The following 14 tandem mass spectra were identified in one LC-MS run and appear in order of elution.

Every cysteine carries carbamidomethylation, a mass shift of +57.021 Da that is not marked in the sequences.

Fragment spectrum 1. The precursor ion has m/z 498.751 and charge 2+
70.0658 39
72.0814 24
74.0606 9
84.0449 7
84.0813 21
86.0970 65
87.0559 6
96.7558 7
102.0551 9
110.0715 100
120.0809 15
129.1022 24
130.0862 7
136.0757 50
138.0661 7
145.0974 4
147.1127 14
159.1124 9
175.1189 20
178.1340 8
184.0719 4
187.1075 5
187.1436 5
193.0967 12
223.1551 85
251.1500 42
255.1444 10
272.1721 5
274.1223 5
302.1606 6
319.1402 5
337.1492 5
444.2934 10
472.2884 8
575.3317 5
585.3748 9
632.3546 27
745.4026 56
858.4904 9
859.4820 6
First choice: GSGYGMAVVR
Match confidence: fairly high
Other contenders: nothing close
Molecular formula: C42H69N13O13S
Source protein: 2-oxoisovalerate dehydrogenase subunit alpha (TRIADDRAFT_63370, B3S5B4)
Residues: 184-193
Observed mass: 995.487 Da
Fragment ions:
72.0814 → imm(V)
136.0757 → imm(Y)
175.1189 → y1
184.0719 → b3-18
444.2934 → y4
575.3317 → y5
632.3546 → y6

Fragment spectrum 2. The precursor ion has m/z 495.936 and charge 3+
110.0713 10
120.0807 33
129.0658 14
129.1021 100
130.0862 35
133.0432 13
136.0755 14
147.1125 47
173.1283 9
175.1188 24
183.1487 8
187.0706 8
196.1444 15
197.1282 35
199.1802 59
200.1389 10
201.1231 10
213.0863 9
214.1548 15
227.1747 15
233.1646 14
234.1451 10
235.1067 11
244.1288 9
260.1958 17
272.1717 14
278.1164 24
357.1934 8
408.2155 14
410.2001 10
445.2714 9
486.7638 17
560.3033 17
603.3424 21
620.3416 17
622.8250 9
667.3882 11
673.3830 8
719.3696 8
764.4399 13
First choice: QIADAKDALDANIK
Match confidence: fairly high
Other contenders: nothing close
Molecular formula: C63H108N18O23
Source protein: Endophilin-A (TRIADDRAFT_22026, B3RRQ8)
Residues: 123-136
Observed mass: 1484.786 Da
Fragment ions:
129.1021 → y1-18
130.0862 → y1-17
147.1125 → y1
214.1548 → a2
260.1958 → y2
410.2001 → b4-18
445.2714 → y4
560.3033 → y5
622.8250 → y12^2
673.3830 → y6

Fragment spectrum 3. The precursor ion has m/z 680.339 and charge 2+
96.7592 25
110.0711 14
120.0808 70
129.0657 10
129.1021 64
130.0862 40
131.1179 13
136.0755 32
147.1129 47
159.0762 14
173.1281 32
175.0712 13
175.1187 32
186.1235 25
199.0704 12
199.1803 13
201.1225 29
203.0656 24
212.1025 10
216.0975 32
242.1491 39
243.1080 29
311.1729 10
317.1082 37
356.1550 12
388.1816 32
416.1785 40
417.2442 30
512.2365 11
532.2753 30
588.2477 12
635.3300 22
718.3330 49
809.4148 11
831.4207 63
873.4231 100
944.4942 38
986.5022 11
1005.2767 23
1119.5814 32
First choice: TGSQLPNMEINR
Match confidence: fairly high
Other contenders: nothing close
Molecular formula: C55H94N18O20S
Source protein: peptidylprolyl isomerase (TRIADDRAFT_50446, B3S1E9)
Residues: 299-310
Observed mass: 1358.663 Da
Fragment ions:
159.0762 → b2
175.1187 → y1
356.1550 → b4-18
873.4231 → y7
986.5022 → y8

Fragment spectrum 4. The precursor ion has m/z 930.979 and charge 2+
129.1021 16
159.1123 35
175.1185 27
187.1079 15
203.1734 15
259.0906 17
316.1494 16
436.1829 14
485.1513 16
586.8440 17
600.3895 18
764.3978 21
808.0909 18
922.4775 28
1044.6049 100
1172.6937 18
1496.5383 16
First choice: SVEEEDKLTTEQLAIR
Match confidence: fairly high
Other contenders: nothing close
Molecular formula: C78H133N21O31
Source protein: 26S proteasome non-ATPase regulatory subunit 14 (TRIADDRAFT_32120, B3SA12)
Residues: 258-273
Observed mass: 1859.943 Da
Fragment ions:
159.1123 → a2
175.1185 → y1
187.1079 → b2
259.0906 → int. EE
316.1494 → b3
586.8440 → y10^2
600.3895 → y5
764.3978 → y13-18^2
922.4775 → precursor-17^2
1044.6049 → y9
1172.6937 → y10

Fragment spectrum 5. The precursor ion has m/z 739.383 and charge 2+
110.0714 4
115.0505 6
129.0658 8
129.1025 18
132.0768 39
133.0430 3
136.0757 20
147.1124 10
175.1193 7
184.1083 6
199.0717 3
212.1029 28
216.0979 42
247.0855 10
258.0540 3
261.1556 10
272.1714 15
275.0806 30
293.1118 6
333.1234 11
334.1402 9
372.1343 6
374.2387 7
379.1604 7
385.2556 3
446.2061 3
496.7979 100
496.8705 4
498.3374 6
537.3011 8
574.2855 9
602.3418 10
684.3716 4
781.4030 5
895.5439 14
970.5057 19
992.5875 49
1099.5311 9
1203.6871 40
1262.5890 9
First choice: NCPNPPSNVLIPR
Match confidence: high
Other contenders: nothing close
Molecular formula: C63H104N20O19S
Source protein: FZ domain-containing protein (TRIADDRAFT_57633, B3S001)
Residues: 159-171
Observed mass: 1476.751 Da
Fragment ions:
133.0430 → imm(C(cam))
175.1193 → y1
184.1083 → int. PN-28
212.1029 → int. PN
247.0855 → a2
258.0540 → b2-17
272.1714 → y2
275.0806 → b2
372.1343 → b3
385.2556 → y3
496.7979 → y9^2
498.3374 → y4
602.3418 → y11^2
895.5439 → y8
992.5875 → y9
1203.6871 → y11
Probable second peptide in the scan: TNYESAQFYLNK [z=2] - y1 147.1124, b2 216.0979, y2 261.1556, y3 374.2387, b3 379.1604, y4 537.3011, y5 684.3716, y8 970.5057

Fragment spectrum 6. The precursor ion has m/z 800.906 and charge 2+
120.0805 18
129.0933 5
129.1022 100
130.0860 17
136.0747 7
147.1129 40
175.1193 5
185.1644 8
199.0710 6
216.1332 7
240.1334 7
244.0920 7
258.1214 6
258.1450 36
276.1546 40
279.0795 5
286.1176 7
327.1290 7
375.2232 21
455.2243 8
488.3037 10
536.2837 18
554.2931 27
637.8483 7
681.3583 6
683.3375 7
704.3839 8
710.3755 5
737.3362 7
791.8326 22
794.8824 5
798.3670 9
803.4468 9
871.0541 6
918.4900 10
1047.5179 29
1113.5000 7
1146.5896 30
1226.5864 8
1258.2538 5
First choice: (pyro)-QAGSKVEDVSELVEK
Match confidence: high
Other contenders: nothing close
Molecular formula: C68H113N17O27
Source protein: Electron transfer flavoprotein subunit beta (TRIADDRAFT_37485, B3RU85)
Residues: 233-247
Observed mass: 1599.797 Da
Fragment ions:
129.1022 → y1-18
130.0860 → y1-17
147.1129 → y1
216.1332 → int. SK
258.1450 → y2-18
276.1546 → y2
327.1290 → b4
375.2232 → y3
455.2243 → b5
488.3037 → y4
536.2837 → b6-18
554.2931 → b6
637.8483 → y11^2
681.3583 → y12^2
683.3375 → b7
704.3839 → y6
798.3670 → b8
803.4468 → y7
918.4900 → y8
1047.5179 → y9
1113.5000 → b11
1146.5896 → y10
1226.5864 → b12

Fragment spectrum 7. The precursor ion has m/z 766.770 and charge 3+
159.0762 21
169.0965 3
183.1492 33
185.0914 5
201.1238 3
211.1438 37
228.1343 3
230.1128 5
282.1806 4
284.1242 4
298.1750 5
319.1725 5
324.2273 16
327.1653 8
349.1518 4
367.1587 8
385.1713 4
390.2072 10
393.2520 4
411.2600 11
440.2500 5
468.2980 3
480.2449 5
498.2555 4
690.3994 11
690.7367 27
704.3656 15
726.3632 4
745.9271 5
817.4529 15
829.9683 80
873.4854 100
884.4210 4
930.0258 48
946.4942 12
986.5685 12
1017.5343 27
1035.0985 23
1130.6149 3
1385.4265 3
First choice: SAAPLLSPAGIRPVPAGPSSSIPR
Match confidence: fairly high
Other contenders: nothing close
Molecular formula: C102H172N30O30
Source protein: MAP/microtubule affinity-regulating kinase 3 (TRIADDRAFT_27001, B3S0C9)
Residues: 397-420
Observed mass: 2297.288 Da
Fragment ions:
159.0762 → b2
169.0965 → int. AP
183.1492 → int. PL-28
185.0914 → int. SP
201.1238 → int. LS
211.1438 → int. PL
228.1343 → y4-17^2
230.1128 → b3
282.1806 → int. APL
298.1750 → int. LSP
324.2273 → int. PLL
327.1653 → b4
411.2600 → int. PLLS
440.2500 → b5
690.3994 → y21^3
745.9271 → y15^2
829.9683 → y17^2
873.4854 → y18^2
930.0258 → y19^2
986.5685 → y20^2
1035.0985 → y21^2

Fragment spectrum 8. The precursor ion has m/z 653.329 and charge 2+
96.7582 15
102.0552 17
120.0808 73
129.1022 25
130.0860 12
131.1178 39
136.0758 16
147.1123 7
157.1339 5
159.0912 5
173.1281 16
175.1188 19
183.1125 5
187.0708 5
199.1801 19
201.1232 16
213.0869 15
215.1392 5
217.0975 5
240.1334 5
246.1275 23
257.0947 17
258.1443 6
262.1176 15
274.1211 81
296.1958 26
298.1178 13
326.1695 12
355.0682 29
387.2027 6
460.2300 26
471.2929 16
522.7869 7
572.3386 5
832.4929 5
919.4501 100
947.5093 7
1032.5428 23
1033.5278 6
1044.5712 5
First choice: LCLPEEFIER
Match confidence: fairly high
Other contenders: nothing close
Molecular formula: C58H92N14O18S
Source protein: BTB domain-containing protein (TRIADDRAFT_25991, B3RY70)
Residues: 78-87
Observed mass: 1304.643 Da
Fragment ions:
102.0552 → imm(E)
120.0808 → imm(F)
175.1188 → y1
246.1275 → a2
274.1211 → b2
387.2027 → b3
460.2300 → y7^2
919.4501 → y7
1032.5428 → y8
Probable second peptide in the scan: FNPDLFTPNIK [z=2] - y1 147.1123, b2 262.1176, y4 471.2929, y5 572.3386, y7 832.4929, y9 1044.5712

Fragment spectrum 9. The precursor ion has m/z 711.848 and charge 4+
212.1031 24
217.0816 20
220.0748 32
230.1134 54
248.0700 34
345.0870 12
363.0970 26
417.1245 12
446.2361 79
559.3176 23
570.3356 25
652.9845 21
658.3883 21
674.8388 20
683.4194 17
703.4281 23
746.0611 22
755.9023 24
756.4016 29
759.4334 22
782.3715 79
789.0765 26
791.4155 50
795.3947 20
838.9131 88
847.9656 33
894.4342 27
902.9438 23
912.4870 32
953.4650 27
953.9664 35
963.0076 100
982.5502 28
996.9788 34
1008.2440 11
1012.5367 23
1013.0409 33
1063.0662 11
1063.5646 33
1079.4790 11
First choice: CSDTQQTVTEIAHDRETLTVLPSSR
Match confidence: high
Other contenders: nothing close
Molecular formula: C116H194N36O45S
Source protein: Uncharacterized protein (TRIADDRAFT_60571, B3S8K5)
Residues: 388-412
Observed mass: 2843.363 Da
Fragment ions:
212.1031 → int. TQ-18
217.0816 → int. DT
220.0748 → a2
230.1134 → int. TQ
248.0700 → b2
345.0870 → b3-18
363.0970 → b3
446.2361 → y4
559.3176 → y5
658.3883 → y6
755.9023 → y13^2
756.4016 → y13^2 13C
759.4334 → y7
791.4155 → y14^2
847.9656 → y15^2
912.4870 → y16^2
963.0076 → y17^2
1012.5367 → y18^2
1013.0409 → y18^2 13C
1063.0662 → y19^2

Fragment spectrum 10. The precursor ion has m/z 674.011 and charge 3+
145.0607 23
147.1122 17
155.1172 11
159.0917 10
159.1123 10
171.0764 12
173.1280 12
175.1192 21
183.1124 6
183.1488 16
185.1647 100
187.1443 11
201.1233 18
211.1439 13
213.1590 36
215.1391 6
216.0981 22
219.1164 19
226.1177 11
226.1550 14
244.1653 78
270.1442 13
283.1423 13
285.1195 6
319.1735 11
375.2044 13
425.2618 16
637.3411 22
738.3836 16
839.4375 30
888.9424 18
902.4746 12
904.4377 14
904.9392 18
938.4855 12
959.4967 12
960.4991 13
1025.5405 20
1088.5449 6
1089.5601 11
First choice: LVEEFGKEWAQNTLMPK
Match confidence: fairly high
Other contenders: nothing close
Molecular formula: C92H142N22O27S
Source protein: Phosphatase PP2A regulatory subunit A/Splicing factor 3B subunit 1-like HEAT repeat domain-containing protein (TRIADDRAFT_35913, B3RW79)
Residues: 469-485
Observed mass: 2019.011 Da
Fragment ions:
147.1122 → y1
159.0917 → imm(W)
185.1647 → a2
187.1443 → int. TL-28
213.1590 → b2
215.1391 → int. TL
216.0981 → int. NT
226.1550 → y2-18
244.1653 → y2
375.2044 → y3
902.4746 → y8
904.4377 → y15^2
904.9392 → y15^2 13C
1088.5449 → y9

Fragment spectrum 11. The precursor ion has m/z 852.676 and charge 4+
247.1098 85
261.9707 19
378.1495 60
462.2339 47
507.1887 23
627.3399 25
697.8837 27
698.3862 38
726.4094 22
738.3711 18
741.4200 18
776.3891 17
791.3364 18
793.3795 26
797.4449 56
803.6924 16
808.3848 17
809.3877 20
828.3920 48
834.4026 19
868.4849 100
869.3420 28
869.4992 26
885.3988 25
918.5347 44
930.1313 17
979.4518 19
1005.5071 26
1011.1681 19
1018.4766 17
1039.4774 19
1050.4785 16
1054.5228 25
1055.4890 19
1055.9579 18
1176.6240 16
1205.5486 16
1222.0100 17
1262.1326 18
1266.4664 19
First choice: M(ox)VMEIGAHPAELKDEVCSPGGTTIAAVHTLEK
Match confidence: fairly high
Other contenders: nothing close
Molecular formula: C145H239N39O49S3
Source protein: Pyrroline-5-carboxylate reductase (TRIADDRAFT_27568, B3S202)
Residues: 213-244
Observed mass: 3406.675 Da
Fragment ions:
247.1098 → b2
378.1495 → b3
507.1887 → b4
627.3399 → y5
697.8837 → y14^2
698.3862 → y14^2 13C
726.4094 → y6
797.4449 → y7
868.4849 → y8
885.3988 → b8
930.1313 → y27^3
1054.5228 → y30^3
1205.5486 → b23-17^2
1262.1326 → y24^2

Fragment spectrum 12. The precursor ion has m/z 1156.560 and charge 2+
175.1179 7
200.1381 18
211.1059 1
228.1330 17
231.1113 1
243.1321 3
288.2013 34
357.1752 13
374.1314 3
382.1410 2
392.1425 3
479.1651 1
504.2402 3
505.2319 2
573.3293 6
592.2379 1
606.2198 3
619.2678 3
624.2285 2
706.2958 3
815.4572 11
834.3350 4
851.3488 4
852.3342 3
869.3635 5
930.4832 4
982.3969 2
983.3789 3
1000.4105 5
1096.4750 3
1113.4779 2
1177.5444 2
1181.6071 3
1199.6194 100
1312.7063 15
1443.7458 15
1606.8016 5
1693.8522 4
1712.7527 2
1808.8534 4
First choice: NIEFDSYMIPTADLELGDLR
Match confidence: high
Other contenders: nothing close
Molecular formula: C102H158N24O35S
Source protein: Cytochrome c oxidase subunit 2 (cox2, Q1AGW4)
Residues: 136-155
Observed mass: 2311.105 Da
Fragment ions:
175.1179 → y1
200.1381 → a2
211.1059 → b2-17
228.1330 → b2
243.1321 → int. IE
288.2013 → y2
357.1752 → b3
374.1314 → int. EFD-18
382.1410 → int. SYM
392.1425 → int. EFD
504.2402 → b4
573.3293 → y5
619.2678 → b5
706.2958 → b6
815.4572 → y7
851.3488 → b7-18
852.3342 → b7-17
869.3635 → b7
930.4832 → y8
982.3969 → b8-18
983.3789 → b8-17
1000.4105 → b8
1113.4779 → b9
1181.6071 → y11-18
1199.6194 → y11
1312.7063 → y12
1443.7458 → y13
1606.8016 → y14
1693.8522 → y15
1808.8534 → y16

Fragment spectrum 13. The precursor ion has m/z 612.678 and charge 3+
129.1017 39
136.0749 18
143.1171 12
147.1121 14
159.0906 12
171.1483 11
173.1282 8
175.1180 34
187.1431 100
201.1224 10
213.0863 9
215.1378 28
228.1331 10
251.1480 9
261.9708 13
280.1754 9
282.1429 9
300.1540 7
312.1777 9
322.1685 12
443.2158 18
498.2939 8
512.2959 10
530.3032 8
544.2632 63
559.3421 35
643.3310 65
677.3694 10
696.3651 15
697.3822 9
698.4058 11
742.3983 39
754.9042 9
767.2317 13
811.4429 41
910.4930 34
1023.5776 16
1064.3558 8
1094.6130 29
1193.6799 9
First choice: TLLDRVPDLAVVTMHR
Match confidence: high
Other contenders: nothing close
Molecular formula: C80H138N24O23S
Source protein: Suppressor of forked domain-containing protein (TRIADDRAFT_59779, B3S6E7)
Residues: 378-393
Observed mass: 1835.012 Da
Fragment ions:
173.1282 → int. VT-28
175.1180 → y1
187.1431 → a2
201.1224 → int. VT
213.0863 → int. PD
215.1378 → b2
300.1540 → int. DLA
312.1777 → y2
322.1685 → y5^2
443.2158 → y3
512.2959 → b9^2
544.2632 → y4
643.3310 → y5
697.3822 → y12^2
742.3983 → y6
754.9042 → y13^2
811.4429 → y14^2
910.4930 → b8
1023.5776 → b9
1094.6130 → b10
1193.6799 → b11

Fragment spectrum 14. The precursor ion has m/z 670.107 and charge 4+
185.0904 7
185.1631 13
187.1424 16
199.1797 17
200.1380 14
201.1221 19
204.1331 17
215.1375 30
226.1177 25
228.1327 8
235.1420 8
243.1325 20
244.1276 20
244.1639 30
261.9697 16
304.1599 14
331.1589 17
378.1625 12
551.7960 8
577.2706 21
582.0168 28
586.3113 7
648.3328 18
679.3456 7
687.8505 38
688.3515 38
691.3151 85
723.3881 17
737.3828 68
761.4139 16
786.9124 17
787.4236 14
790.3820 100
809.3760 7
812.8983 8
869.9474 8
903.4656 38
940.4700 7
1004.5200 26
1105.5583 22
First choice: DKSPPIDHIVNTGVVTTLVNCLER
Match confidence: high
Other contenders: nothing close
Molecular formula: C115H193N33O38S
Source protein: Importin subunit alpha (TRIADDRAFT_23692, B3RUB5)
Residues: 96-119
Observed mass: 2676.399 Da
Fragment ions:
185.0904 → int. SP
187.1424 → int. TL-28
201.1221 → int. VT
215.1375 → int. TL
226.1177 → b2-18
243.1325 → int. LE
244.1276 → b2
304.1599 → y2
331.1589 → b3
551.7960 → b10^2
577.2706 → y4
687.8505 → b13^2
688.3515 → b13^2 13C
691.3151 → y5
737.3828 → b14^2
786.9124 → b15^2
790.3820 → y6
903.4656 → y7
1004.5200 → y8
1105.5583 → y9

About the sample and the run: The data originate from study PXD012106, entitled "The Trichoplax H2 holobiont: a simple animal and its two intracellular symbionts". This one is from Trichoplax sp. H2. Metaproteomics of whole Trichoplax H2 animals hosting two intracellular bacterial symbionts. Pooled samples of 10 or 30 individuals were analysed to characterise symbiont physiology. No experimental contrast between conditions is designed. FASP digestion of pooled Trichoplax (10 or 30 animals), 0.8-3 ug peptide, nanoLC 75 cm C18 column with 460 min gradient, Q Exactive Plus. Sample details: material: whole animals. Enzyme: trypsin. How were the ions fragmented? By HCD.